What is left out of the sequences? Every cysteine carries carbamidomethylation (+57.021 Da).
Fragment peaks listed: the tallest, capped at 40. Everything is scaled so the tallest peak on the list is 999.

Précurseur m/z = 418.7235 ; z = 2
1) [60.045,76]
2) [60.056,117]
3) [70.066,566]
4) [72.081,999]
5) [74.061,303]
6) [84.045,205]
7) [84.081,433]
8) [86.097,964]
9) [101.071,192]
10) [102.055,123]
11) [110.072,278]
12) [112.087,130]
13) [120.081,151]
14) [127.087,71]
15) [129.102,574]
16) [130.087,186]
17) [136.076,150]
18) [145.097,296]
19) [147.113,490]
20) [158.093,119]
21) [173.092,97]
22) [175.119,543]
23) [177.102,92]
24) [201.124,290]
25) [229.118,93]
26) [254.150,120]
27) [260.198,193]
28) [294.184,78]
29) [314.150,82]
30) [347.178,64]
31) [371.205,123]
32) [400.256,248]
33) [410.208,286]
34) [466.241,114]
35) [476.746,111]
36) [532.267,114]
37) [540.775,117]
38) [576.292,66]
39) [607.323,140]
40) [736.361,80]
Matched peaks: immonium S 60.045; immonium V 72.081; immonium R-NH3 112.087; immonium F 120.081; y1-NH3 158.093; y1 175.119; b3 371.205; parent-NH3++ 410.208; y4 466.241
Best candidate: RVDFSGR - 0.40; or VENAQFK via the M+1 peak - 0.25

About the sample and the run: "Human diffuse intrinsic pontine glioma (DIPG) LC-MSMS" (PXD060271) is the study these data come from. Origin (species): Homo sapiens. Whole cell lysates pulled down with anti-Flag affinity gel; eluates run on SDS-PAGE, Coomassie-stained, all bands excised and in-gel digested; LC-MS/MS on Q Exactive HF; proteins searched against human UniProt at 1% FDR. Experimental condition: material: cells; extract: anti-Flag immunoprecipitation. The proteins were cleaved with trypsin. Mass spectrometer Q Exactive HF, fragmentation HCD.